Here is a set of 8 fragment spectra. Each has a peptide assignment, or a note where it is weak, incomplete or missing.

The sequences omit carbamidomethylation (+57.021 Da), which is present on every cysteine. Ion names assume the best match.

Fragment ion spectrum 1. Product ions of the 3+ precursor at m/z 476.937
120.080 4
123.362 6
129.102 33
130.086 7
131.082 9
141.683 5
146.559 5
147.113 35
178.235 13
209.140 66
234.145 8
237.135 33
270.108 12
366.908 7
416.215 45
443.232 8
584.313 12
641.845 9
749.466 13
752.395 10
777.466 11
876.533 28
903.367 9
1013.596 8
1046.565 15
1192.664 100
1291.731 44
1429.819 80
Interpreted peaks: [(147.113, "y1 +K"), (416.215, "y4 +PGD"), (584.313, "y6 +PA"), (1192.664, "y11"), (1291.731, "y12 +V"), (237.135, "b2 +HV"), (1013.596, "b9"), (641.845, "b12++ +PGD"), (129.102, "y1-H2O"), (130.086, "y1-NH3"), (209.140, "a2"), (270.108, "int. PGD")]
Call: HVLLRPEPAPGDK (good, 90%)

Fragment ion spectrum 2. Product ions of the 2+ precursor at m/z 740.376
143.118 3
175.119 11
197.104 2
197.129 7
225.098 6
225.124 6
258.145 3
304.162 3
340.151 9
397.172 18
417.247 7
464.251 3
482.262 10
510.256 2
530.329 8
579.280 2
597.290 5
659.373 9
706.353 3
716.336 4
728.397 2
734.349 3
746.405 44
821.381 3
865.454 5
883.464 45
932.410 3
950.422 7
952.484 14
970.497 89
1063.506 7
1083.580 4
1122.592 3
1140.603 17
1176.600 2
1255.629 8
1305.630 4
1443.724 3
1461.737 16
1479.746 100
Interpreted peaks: [(175.119, "y1 +R"), (304.162, "y2 +E"), (417.247, "y3 +L"), (530.329, "y4 +I"), (659.373, "y5 +E"), (746.405, "y6 +S"), (883.464, "y7 +H"), (970.497, "y8 +S"), (1083.580, "y9 +I"), (1140.603, "y10 +G"), (1255.629, "y11 +D"), (225.124, "b2 +[Gln->pyro-Glu]-QI"), (340.151, "b3 +D"), (397.172, "b4 +G"), (510.256, "b5 +I"), (597.290, "b6 +S"), (734.349, "b7 +H"), (821.381, "b8 +S"), (950.422, "b9 +E"), (1063.506, "b10 +I"), (1176.600, "b11 +L"), (1305.630, "b12 +E"), (728.397, "y6-H2O"), (865.454, "y7-H2O"), (952.484, "y8-H2O"), (1122.592, "y10-H2O"), (579.280, "b6-H2O"), (716.336, "b7-H2O"), (932.410, "b9-H2O"), (197.129, "a2"), (482.262, "a5"), (706.353, "a7"), (1479.746, "precursor"), (197.104, "int. SH-CO"), (225.098, "int. SH"), (258.145, "int. GIS")]
Call: [Gln->pyro-Glu]-QIDGISHSEILER (firm, 99%)

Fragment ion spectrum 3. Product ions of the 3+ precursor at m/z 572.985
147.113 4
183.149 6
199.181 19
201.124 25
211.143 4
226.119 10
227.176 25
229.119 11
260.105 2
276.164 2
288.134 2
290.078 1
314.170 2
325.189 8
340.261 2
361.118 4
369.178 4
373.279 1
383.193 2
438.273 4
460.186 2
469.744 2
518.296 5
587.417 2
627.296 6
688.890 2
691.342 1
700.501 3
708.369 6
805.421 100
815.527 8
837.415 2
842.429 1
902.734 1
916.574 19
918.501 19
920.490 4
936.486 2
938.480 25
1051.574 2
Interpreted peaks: [(147.113, "y1 +K"), (627.296, "y5"), (938.480, "y8 +PTI"), (469.744, "y8++"), (1051.574, "y9 +L"), (229.119, "b2 +DL"), (201.124, "a2"), (325.189, "int. PQV"), (438.273, "int. LPQV")]
Call: DLLPQVLPTIYSETK (good, 90%)

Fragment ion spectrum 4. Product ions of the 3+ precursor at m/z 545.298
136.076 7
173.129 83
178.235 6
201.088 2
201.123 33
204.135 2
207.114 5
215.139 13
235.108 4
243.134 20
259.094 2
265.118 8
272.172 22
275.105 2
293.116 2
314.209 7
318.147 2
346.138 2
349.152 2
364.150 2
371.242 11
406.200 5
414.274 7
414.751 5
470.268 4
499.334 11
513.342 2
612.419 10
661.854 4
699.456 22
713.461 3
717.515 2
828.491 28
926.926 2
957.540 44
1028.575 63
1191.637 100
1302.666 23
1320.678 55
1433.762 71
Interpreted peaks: [(272.172, "y2 +PR"), (371.242, "y3 +V"), (499.334, "y4 +K"), (612.419, "y5 +L"), (699.456, "y6 +S"), (828.491, "y7 +E"), (414.751, "y7++"), (957.540, "y8 +E"), (1028.575, "y9 +A"), (1191.637, "y10 +Y"), (1320.678, "y11 +E"), (1433.762, "y12 +L"), (201.123, "b2 +SL"), (314.209, "b3 +L"), (470.268, "y8-H2O++"), (1302.666, "y11-H2O"), (173.129, "a2"), (201.088, "int. AE"), (207.114, "int. YA-CO"), (215.139, "int. LE-CO"), (235.108, "int. YA"), (243.134, "int. LE"), (259.094, "int. EE"), (265.118, "int. EY-CO"), (275.105, "int. EY-H2O"), (293.116, "int. EY"), (346.138, "int. EYA-H2O"), (364.150, "int. EYA"), (406.200, "int. LEY"), (136.076, "Imm-Y")]
Call: SLLEYAEESLKVPR (tentative, 60%); else SLLEYAEESIKVPR (tentative, 40%)
Leucine and isoleucine cannot be told apart here.

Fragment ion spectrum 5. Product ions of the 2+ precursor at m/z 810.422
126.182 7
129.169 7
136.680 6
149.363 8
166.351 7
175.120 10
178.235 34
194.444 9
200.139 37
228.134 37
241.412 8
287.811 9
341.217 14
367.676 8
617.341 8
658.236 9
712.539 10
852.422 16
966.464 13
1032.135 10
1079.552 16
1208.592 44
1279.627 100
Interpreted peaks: [(175.120, "y1 +R"), (852.422, "y7"), (966.464, "y8 +N"), (1079.552, "y9 +L"), (1208.592, "y10 +E"), (1279.627, "y11 +A"), (228.134, "b2 +NL"), (341.217, "b3 +L"), (200.139, "a2")]
Call: NLLAELNSESFVQR (firm, 99%)

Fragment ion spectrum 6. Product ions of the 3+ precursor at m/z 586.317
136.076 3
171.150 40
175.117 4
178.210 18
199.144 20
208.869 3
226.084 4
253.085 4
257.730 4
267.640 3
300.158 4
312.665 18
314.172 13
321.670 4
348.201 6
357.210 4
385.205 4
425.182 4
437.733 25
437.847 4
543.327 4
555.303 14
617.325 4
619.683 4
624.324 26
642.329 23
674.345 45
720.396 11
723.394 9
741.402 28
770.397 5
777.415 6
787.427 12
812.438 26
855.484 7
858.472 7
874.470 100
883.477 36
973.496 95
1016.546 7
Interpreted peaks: [(720.396, "y6"), (777.415, "y7 +G"), (874.470, "y8 +P"), (437.733, "y8++"), (1016.546, "y10 +AA"), (555.303, "b5"), (642.329, "b6 +S"), (321.670, "b6++"), (741.402, "b7 +V"), (812.438, "b8 +A"), (883.477, "b9 +A"), (624.324, "b6-H2O"), (312.665, "b6-H2O++"), (723.394, "b7-H2O"), (855.484, "a9")]
Call: RAQAQSVAAPGPTIFDK (good, 90%)

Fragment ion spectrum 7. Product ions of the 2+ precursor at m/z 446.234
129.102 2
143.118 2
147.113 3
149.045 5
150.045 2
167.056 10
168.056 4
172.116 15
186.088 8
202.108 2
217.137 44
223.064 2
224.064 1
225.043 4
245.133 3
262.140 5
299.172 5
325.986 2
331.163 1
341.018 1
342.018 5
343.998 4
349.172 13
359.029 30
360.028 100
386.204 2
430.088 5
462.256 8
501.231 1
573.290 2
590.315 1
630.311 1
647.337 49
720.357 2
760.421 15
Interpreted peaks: [(147.113, "y1 +K"), (262.140, "y2 +D"), (349.172, "y3 +S"), (462.256, "y4 +I"), (590.315, "y5 +Q"), (647.337, "y6 +G"), (760.421, "y7 +I"), (245.133, "b2 +MI"), (129.102, "y1-H2O"), (331.163, "y3-H2O"), (573.290, "y5-NH3"), (630.311, "y6-NH3"), (217.137, "a2"), (186.088, "int. GQ"), (299.172, "int. IGQ"), (386.204, "int. GQIS")]
Call: MIGQISDK (firm, 99%)

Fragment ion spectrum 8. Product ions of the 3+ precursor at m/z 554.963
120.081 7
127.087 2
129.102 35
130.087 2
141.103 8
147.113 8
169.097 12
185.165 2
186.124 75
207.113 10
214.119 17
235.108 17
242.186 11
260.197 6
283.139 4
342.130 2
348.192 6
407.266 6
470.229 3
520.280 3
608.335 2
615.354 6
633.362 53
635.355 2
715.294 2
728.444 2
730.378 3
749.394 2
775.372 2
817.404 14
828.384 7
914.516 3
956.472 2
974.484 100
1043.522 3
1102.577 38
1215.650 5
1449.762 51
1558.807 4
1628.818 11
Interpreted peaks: [(147.113, "y1 +K"), (260.197, "y2 +L"), (407.266, "y3 +F"), (633.362, "y5 +PE"), (974.484, "y8 +PED"), (1102.577, "y9 +K"), (608.335, "y10++ +I"), (1449.762, "y12 +SF"), (214.119, "b2 +NV"), (129.102, "y1-H2O"), (130.087, "y1-NH3"), (242.186, "y2-H2O"), (615.354, "y5-H2O"), (730.378, "y6-H2O"), (956.472, "y8-H2O"), (283.139, "b3-H2O"), (186.124, "a2"), (207.113, "int. SF-CO"), (235.108, "int. SF"), (342.130, "int. PED"), (348.192, "int. SFI"), (715.294, "int. PEDPEF"), (120.081, "Imm-F")]
Call: NVSFIKPEDPEFLK (firm, 99%)

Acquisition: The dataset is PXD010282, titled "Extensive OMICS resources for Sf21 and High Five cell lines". The study's record names Spodoptera frugiperda and Trichoplusia ni. The peptides result from digestion with trypsin. Peaks come from MaxQuant's processed lists, in which most multiply charged fragments are given as 1+.